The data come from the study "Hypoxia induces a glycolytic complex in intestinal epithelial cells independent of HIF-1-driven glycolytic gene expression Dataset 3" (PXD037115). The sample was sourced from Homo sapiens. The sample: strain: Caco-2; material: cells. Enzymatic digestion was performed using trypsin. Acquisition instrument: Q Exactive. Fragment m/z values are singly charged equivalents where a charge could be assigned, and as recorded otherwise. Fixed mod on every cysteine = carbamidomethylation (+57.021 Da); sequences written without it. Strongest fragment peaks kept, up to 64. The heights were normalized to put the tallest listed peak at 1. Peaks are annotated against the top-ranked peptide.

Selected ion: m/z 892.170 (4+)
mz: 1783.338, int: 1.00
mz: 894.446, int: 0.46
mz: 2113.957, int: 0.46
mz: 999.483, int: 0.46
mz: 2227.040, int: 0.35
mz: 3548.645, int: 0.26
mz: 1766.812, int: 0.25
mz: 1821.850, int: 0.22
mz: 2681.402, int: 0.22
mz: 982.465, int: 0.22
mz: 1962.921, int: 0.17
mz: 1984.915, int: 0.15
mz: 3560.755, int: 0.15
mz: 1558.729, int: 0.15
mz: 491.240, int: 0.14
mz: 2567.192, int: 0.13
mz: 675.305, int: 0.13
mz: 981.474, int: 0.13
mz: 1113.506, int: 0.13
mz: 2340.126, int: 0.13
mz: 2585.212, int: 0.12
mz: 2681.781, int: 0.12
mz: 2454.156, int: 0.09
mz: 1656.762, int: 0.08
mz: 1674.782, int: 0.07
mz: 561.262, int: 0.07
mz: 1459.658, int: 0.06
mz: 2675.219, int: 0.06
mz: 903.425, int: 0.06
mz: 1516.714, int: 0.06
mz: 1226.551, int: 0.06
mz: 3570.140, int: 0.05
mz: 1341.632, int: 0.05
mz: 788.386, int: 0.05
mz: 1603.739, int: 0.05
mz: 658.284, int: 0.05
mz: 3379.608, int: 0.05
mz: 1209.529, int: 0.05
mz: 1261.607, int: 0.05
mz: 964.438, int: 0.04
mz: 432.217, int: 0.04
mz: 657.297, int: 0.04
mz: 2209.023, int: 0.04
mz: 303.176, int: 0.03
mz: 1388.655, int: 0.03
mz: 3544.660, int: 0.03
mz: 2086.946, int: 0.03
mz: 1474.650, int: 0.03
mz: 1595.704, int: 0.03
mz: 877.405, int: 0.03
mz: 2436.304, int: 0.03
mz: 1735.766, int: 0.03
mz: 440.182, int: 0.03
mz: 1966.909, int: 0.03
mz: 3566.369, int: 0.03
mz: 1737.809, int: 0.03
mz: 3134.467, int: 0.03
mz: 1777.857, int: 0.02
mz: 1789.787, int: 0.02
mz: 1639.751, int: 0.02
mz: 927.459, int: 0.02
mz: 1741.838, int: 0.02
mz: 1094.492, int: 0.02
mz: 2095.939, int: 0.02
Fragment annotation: no assignments
Sequences that fit: unassigned